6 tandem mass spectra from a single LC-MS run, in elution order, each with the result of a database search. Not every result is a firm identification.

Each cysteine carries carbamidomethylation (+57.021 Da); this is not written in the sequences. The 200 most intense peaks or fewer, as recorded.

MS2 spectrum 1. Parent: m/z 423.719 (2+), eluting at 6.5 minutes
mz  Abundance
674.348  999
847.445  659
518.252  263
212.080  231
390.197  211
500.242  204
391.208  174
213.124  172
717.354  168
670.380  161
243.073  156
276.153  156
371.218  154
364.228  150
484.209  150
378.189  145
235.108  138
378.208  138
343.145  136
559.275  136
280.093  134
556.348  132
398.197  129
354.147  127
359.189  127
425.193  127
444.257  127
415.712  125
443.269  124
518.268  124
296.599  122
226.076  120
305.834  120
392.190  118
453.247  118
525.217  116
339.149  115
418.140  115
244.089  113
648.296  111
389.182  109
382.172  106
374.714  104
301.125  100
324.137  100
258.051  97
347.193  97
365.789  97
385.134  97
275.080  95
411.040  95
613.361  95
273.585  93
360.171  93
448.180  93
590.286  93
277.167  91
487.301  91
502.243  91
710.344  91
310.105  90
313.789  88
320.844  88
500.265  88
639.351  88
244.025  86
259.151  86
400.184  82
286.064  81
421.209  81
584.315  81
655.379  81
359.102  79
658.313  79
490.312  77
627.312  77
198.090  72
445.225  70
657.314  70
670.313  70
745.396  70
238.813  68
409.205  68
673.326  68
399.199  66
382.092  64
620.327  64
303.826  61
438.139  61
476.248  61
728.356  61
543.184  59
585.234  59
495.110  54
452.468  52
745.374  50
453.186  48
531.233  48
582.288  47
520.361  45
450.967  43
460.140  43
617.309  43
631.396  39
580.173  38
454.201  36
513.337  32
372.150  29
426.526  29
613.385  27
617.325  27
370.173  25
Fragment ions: y2 (276.153), y3 (390.197), y4-H2O (500.242), y4 (518.252), y5 (617.325), y6-NH3 (657.314), y6 (674.348), y7-NH3 (728.356), y7 (745.374)
Proposed peptide: TAGVQNEK
ID confidence: very high, 98%
Modifications: none | Calculated mass: 845.4243 Da | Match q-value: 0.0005 | Order taken from the database: E7-K8

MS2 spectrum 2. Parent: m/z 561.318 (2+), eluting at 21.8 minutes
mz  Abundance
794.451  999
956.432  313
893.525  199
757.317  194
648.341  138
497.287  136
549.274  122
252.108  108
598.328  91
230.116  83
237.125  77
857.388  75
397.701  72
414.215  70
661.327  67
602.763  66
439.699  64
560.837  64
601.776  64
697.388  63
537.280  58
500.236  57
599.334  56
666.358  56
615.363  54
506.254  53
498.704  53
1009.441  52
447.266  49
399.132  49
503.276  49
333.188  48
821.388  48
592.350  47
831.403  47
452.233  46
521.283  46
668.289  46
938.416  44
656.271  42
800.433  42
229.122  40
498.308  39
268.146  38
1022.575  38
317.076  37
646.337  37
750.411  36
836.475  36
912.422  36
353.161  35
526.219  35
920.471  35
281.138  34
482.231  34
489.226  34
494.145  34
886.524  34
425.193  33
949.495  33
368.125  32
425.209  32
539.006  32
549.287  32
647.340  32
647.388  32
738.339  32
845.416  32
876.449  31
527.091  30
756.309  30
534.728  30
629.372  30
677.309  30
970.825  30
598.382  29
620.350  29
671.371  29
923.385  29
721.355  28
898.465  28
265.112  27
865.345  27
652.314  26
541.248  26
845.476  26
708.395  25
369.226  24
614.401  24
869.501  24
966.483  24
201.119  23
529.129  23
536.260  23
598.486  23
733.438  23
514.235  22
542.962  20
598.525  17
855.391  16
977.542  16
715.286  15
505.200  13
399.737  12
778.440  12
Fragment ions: b2 (229.122), internal-GGH (252.108), internal-TGGH (353.161), y9++ (447.266), y5 (497.287), y10-NH3++ (503.276), y6 (598.328), y7 (697.388), y8 (794.451), b9 (876.449), y9 (893.525), y10 (1022.575)
Proposed peptide: VEVPVTGGHVK
ID confidence: very high, 99%
Modifications: none | Calculated mass: 1120.6241 Da | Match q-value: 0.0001 | Order taken from the database: G7-H9, V10-K11

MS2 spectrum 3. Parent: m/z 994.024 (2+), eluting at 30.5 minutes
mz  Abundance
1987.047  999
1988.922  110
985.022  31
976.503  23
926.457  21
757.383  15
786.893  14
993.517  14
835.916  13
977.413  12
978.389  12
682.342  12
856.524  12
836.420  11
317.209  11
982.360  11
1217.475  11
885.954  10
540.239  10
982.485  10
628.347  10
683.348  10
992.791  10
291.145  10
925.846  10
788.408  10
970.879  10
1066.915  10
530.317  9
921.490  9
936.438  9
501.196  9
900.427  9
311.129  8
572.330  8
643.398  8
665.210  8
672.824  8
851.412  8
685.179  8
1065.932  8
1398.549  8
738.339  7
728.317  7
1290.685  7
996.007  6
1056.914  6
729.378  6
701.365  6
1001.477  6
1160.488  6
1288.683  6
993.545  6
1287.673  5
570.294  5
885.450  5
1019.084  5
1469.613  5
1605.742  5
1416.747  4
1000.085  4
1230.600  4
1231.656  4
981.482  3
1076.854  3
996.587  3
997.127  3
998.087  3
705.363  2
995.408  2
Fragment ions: b14++ (672.824), b7-H2O (682.342), b7-H2O isotope (683.348), b15++ (729.378), b8 (757.383), b17++ (835.916), b17++ isotope (836.420), y8 (856.524), b18++ (885.450), y18-NH3++ (885.954), precursor-H2O++ (985.022), b13 (1230.600), y13 (1287.673), y13 isotope (1288.683), y14 (1416.747), precursor (1987.047)
Proposed peptide: AKGNSIEGGTSEVNLNVVAK
ID confidence: low, 60%
Could also be: anything else (low, 40%)

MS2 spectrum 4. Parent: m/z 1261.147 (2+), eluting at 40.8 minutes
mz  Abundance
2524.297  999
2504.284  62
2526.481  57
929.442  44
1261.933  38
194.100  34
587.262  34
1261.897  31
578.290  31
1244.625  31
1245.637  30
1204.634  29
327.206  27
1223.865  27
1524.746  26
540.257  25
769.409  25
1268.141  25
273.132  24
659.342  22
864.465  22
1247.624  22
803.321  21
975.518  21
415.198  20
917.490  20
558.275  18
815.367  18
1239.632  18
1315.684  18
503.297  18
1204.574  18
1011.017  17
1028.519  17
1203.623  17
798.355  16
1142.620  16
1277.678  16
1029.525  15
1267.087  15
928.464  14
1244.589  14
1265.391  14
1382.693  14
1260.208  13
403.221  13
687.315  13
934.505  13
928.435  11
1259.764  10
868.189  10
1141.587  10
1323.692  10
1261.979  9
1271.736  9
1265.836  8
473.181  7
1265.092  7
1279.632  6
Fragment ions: b4 (473.181), b6 (687.315), b7-NH3 (798.355), b7 (815.367), y8 (917.490), b8 (928.464), y21++ (1203.623), y11 (1244.625), y11 isotope (1245.637), b11 (1277.678)
Proposed peptide: DHYGLTQLVLHPETPGFNVVER
ID confidence: high, 90%
Modifications: none | Calculated mass: 2520.2761 Da | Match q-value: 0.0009 | Order taken from the database: H2-G4, L5-T6, V9-H11, P12-T14, P15-R22

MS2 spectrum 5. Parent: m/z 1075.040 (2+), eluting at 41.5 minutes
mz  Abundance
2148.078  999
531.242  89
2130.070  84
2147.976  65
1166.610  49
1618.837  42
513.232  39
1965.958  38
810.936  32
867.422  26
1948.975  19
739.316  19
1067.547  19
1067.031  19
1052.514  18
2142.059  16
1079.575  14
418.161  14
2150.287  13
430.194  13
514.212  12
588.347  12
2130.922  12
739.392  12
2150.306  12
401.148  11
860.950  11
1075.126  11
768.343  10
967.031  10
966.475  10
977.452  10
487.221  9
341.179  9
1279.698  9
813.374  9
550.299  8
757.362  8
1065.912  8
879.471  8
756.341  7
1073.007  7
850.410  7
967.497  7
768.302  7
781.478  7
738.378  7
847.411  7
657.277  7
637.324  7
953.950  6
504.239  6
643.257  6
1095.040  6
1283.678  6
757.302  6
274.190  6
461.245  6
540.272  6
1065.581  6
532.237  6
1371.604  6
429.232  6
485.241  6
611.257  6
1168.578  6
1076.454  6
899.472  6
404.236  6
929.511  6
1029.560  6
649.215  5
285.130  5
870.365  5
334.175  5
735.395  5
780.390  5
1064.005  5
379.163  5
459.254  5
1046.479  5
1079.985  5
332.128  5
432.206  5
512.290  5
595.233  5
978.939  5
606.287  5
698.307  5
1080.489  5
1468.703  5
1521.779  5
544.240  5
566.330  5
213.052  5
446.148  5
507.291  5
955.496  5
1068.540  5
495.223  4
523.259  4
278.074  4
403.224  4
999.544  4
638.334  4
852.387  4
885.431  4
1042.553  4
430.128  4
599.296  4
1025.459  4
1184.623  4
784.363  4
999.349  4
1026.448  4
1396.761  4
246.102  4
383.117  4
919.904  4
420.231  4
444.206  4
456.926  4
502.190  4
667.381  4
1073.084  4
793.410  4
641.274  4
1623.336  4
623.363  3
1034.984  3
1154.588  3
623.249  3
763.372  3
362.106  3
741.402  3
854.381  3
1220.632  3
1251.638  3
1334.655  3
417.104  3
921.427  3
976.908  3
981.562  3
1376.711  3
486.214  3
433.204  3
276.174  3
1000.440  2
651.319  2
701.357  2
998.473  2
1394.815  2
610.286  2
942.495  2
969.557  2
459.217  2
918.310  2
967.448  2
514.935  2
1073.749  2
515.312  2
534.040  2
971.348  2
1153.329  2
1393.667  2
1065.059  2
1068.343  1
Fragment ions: y2 (274.190), b4 (430.194), b5-H2O (513.232), b5-NH3 (514.212), b5 (531.242), y4 (550.299), b6-H2O (610.286), y6 (738.378), b8 (813.374), b9-H2O (852.387), y7 (867.422), y9 (1079.575), y10 (1166.610), y11 (1279.698), y13-NH3 (1376.711), y15 (1618.837), y18 (1948.975)
Proposed peptide: LSDNTPQGGISLVETSFEVR
ID confidence: high, 90%
Modifications: none | Calculated mass: 2148.0699 Da | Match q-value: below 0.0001 | Order taken from the database: L1-S2, D3-N4, P6-G8, L12-V13, T15-S16, F17-E18, V19-R20

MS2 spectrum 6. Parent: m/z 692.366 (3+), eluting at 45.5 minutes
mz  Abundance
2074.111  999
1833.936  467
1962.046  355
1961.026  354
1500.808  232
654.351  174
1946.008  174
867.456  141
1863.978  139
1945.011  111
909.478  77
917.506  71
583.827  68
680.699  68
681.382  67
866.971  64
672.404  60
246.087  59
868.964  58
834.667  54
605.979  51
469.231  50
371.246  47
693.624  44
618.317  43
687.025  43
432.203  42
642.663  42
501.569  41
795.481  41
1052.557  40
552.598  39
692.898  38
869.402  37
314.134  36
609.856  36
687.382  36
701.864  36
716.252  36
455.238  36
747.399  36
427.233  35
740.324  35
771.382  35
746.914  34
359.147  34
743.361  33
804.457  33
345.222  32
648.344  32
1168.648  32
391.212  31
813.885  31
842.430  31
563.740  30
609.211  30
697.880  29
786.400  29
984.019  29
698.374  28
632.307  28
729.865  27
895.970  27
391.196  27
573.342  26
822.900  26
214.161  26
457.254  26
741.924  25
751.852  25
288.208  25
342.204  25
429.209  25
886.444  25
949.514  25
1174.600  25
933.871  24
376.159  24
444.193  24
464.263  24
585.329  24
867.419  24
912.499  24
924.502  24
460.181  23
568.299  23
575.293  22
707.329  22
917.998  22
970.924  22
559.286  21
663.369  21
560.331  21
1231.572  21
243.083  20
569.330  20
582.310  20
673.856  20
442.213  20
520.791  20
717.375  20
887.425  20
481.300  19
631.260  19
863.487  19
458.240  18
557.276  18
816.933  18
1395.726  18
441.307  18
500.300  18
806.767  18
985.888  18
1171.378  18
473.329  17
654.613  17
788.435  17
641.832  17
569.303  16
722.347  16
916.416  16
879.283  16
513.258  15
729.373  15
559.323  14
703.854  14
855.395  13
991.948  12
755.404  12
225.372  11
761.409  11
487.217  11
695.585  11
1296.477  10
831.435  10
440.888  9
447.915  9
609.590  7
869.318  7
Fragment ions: y2 (288.208), y3 (345.222), b5-H2O (557.276), y5 (573.342), b5 (575.293), y13-H2O++ (741.924), b7 (743.361), y15++ (866.971), y13 (1500.808), y16 (1833.936), y17-NH3 (1945.011), y17-NH3 isotope (1946.008)
Proposed peptide: IQTTMPADLRDFIVEGLR
ID confidence: moderate, 75%
Could also be: anything else (very low, 25%)
Likely also present: IPEELVIDLAGHDIGDVIR/3 at m/z 692.04, with b4 (469.231), y5 (559.323), y6 (672.404), b6 (681.382), y10 (1052.557), y17 (1863.978)

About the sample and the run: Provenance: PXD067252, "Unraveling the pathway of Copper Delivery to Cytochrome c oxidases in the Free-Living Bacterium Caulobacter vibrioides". The sample originates from Caulobacter vibrioides NA1000. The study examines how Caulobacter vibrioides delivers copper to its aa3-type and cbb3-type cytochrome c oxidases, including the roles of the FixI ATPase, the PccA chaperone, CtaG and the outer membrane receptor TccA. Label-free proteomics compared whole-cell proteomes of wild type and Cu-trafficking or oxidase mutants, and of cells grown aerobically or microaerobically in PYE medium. Proteins were proteolysed with trypsin. For these measurements the instrument was timsTOF Pro.